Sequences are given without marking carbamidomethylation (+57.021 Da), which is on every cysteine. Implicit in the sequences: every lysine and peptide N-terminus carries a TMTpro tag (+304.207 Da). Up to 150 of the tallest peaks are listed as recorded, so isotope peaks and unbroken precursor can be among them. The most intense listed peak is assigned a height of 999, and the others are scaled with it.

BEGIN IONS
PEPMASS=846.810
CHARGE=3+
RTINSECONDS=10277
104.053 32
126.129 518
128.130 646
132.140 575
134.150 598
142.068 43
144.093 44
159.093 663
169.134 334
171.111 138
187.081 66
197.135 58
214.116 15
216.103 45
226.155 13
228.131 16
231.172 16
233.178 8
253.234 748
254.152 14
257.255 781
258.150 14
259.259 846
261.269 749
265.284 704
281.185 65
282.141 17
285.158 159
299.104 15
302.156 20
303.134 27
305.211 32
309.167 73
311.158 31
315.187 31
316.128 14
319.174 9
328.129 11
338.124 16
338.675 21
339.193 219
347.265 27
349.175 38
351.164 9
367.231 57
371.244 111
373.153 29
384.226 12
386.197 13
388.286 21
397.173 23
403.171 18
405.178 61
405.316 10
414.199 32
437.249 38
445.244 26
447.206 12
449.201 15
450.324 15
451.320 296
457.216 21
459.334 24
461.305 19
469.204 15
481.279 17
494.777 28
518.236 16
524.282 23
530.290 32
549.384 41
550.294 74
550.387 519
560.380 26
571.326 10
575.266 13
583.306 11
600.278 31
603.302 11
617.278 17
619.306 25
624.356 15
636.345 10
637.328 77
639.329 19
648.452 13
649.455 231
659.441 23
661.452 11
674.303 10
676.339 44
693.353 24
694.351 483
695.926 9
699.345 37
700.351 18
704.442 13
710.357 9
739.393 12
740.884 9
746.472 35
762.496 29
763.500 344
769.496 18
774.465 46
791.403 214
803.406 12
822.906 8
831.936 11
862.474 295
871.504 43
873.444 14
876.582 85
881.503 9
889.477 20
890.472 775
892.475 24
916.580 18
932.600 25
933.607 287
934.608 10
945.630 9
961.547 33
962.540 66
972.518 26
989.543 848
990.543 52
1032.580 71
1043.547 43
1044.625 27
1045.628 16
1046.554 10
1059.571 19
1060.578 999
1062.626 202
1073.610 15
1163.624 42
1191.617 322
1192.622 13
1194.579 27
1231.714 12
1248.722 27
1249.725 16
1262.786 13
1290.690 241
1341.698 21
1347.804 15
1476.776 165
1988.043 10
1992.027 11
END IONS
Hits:
1. MNSGPVVAMVWEGLNVVK [high]
Molecular formula: C102[13C]14H190N24[15N]4O30S2
Monoisotopic mass: 2537.3995 Da
Source protein: Nucleoside diphosphate kinase (LOC100765627, G3HBD3)
Position in protein: 68-85
Organism: Cricetulus griseus
Observed mass: 2537.408 Da
Cleavage: one end was not made by the enzyme
Peaks accounted for:
451.320,y1
550.387,y2
649.455,y3
763.500,y4
876.582,y5
933.607,y6
1248.722,y8
1347.804,y9
550.294,b2
637.328,b3
694.351,b4
791.403,b5
890.472,b6
989.543,b7
1060.578,b8
1191.617,b9
1290.690,b10
1476.776,b11
746.472,y4-NH3
916.580,y6-NH3
1044.625,y7-H2O
1231.714,y8-NH3
676.339,b4-H2O
873.444,b6-NH3
972.518,b7-NH3
1043.547,b8-NH3
862.474,a6
961.547,a7
1032.580,a8
1163.624,a9
171.111,int. VA
254.152,int. GPV
285.158,int. GLN
316.128,int. WE
367.231,int. PVVA
373.153,int. WEG
384.226,int. GLNV
414.199,int. EGLN
104.053,imm M
159.093,imm W
126.129,tag reporter
128.130,tag reporter
132.140,tag reporter
134.150,tag reporter
934.608,y6 13C
990.543,b7 13C
1045.628,y7-H2O 13C
1192.622,b9 13C
1249.725,y8 13C

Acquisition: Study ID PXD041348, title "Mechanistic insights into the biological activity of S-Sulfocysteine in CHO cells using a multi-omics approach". Organism(s): Cricetulus griseus. The sample: run type: fraction series; strain: CHO-K1 GS; material: cells; extract: tryptic peptides, high pH reversed-phase fraction; fraction: fraction 4. Enzyme used for proteolysis: trypsin. The instrument was timsTOF Pro.